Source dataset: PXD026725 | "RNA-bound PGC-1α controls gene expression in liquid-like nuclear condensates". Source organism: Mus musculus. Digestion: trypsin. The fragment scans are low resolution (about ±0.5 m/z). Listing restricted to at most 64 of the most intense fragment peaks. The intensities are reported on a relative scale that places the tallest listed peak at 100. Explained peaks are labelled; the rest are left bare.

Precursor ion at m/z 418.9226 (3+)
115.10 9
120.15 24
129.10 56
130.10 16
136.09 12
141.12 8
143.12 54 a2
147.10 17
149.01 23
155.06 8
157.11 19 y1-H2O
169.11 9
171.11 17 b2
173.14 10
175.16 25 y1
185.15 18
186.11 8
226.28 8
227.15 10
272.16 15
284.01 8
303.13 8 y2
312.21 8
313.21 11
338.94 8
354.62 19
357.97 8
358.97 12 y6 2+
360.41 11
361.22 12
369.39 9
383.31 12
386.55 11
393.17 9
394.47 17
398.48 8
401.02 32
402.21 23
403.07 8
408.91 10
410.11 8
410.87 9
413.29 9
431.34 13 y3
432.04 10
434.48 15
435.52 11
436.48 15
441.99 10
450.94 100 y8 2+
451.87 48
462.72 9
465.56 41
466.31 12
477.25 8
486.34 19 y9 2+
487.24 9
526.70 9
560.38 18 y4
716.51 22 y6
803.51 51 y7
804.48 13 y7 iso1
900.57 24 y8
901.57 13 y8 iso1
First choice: AVIAPSGVEKKR (0.99)
Theoretical neutral mass: 1253.7456 Da; Explained intensity: 37%; Backbone bonds with an ion: 9 of 11; Protein match: NADH dehydrogenase [ubiquinone] 1 beta subcomplex subunit 11, mitochondrial (Ndufb11, O09111); Residues: 34-45; Species: Mus musculus; Measured neutral mass: 1253.746 Da